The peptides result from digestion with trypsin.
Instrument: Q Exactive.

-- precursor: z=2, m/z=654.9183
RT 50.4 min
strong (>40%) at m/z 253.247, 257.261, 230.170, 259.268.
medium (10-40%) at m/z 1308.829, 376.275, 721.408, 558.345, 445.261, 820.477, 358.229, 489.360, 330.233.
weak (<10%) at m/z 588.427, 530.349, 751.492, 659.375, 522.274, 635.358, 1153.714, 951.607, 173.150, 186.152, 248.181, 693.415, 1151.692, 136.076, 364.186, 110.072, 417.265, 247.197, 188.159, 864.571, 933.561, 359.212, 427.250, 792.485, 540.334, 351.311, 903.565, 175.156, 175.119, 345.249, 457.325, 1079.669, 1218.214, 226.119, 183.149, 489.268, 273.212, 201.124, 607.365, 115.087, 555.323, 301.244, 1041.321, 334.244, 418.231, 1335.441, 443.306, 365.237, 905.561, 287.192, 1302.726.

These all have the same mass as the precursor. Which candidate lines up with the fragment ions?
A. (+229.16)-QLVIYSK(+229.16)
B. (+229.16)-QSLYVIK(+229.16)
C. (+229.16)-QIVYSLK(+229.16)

(+229.16)-QSLYVIK(+229.16), choice B. Tally of matched b and y ions: 4 for A, 12 for B and 6 for C.

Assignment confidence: high, 99%
Fragment annotation: 230.170 (tag ion); 1308.829 (precursor); 376.275 (y1); 721.408 (b4); 558.345 (b3); 445.261 (b2); 820.477 (b5); 358.229 (b1); 489.360 (y2); 330.233 (a1); 588.427 (y3); 530.349 (a3); 751.492 (y4); 951.607 (y6); 693.415 (a4); 136.076 (imm. Y); 364.186 (int(SLY)); 417.265 (a2); 864.571 (y5); 933.561 (b6); 427.250 (b2-H2O); 792.485 (a5); 540.334 (b3-H2O); 905.561 (a6)